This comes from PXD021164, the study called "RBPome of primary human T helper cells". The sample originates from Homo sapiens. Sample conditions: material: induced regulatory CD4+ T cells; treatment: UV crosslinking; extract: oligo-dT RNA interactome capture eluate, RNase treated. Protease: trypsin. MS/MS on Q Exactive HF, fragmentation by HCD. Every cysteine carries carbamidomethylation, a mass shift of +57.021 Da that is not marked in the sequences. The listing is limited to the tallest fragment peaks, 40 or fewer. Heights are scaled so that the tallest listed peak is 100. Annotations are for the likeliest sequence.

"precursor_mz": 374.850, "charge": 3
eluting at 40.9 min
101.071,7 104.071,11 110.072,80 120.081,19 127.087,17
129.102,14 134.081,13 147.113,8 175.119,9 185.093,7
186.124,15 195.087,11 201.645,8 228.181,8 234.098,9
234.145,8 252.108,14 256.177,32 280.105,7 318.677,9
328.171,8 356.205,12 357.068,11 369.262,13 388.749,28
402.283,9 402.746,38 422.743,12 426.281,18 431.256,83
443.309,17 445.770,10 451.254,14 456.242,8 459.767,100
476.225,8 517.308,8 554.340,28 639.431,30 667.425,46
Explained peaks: y1+ +K 147.11 | y3+ +VR 402.28 | y3++ 201.65 | y4+ +D 517.31 | y1-H2O+ 129.10 | y8-NH3++ 476.23 | a2+ 127.09 | imm(F) 120.08
Putative peptide: GPCGSFDVRK (prob. 0.90)
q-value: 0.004 | Protein's organism: Homo sapiens | Observed mass: 1121.528 Da | Order not shown by the fragments: G1-F6, V8-R9